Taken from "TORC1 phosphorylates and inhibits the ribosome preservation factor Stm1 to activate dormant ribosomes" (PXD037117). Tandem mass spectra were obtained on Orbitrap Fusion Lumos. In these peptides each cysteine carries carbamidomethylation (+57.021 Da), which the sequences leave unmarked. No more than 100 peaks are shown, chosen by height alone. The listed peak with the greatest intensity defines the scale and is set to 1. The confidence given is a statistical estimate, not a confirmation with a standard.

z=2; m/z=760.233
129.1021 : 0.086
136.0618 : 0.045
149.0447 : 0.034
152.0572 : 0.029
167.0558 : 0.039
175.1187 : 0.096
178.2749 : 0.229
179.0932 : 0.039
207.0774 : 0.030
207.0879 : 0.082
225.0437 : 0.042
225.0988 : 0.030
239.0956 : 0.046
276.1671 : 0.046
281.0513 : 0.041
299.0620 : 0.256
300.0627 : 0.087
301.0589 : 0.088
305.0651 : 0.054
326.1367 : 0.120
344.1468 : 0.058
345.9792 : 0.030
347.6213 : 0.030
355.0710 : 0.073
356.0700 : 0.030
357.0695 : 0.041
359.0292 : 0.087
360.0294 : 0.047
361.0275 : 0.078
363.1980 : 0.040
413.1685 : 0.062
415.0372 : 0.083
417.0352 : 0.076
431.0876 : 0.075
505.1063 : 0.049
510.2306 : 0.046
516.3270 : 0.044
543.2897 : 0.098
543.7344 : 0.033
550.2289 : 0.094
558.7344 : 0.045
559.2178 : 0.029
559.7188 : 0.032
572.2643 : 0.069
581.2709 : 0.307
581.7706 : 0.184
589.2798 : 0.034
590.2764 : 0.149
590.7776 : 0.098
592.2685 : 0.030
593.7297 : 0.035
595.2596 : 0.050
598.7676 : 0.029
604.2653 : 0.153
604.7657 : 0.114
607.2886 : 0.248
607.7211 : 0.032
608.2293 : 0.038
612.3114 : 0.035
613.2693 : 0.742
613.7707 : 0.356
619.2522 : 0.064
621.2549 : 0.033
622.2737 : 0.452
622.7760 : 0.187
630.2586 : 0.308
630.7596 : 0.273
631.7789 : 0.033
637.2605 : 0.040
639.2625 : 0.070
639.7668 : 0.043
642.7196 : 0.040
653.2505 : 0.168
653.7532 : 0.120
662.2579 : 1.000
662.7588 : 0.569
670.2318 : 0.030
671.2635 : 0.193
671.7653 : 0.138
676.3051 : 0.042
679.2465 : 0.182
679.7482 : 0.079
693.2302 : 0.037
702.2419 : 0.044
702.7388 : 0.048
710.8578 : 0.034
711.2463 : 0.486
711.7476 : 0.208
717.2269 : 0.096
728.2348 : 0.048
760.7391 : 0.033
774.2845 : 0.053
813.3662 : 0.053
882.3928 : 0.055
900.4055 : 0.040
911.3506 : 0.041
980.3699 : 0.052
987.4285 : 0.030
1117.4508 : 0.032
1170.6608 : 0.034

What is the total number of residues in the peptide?
11 residues.

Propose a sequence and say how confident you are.
HS[Phospho]HS[Phospho]HS[Phospho]PM[Oxidation]STR
Posterior probability: 0.99
Competing matches: none in contention

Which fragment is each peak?
y1 = 175.12 | y2 = 276.17 | y3 = 363.20 | y4 = 510.23 | y5 = 607.29 | y6 = 774.28 | y7 = 911.35 | b2 = 305.07 | y5-CH4SO = 543.29 | y5-H2O = 589.28 | y6-H3PO4 = 676.31 | y7-H3PO4 = 813.37 | y8-H3PO4 = 980.37 | y9-H3PO4++ = 559.22 | y10-H3PO4++ = 642.72 | b2-H3PO4 = 207.09 | b3-H3PO4 = 344.15 | precursor-H3PO4++ = 711.25 | precursor-CH4SO++ = 728.23 | y9-H3PO4++ iso1 = 559.72 | precursor-H3PO4++ iso1 = 711.75

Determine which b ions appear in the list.
b2.

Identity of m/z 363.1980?
m/z 363.1980 = y3; the last 3 residues (STR), charge 1+.

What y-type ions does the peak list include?
y1, y2, y3, y4, y5, y6 and y7.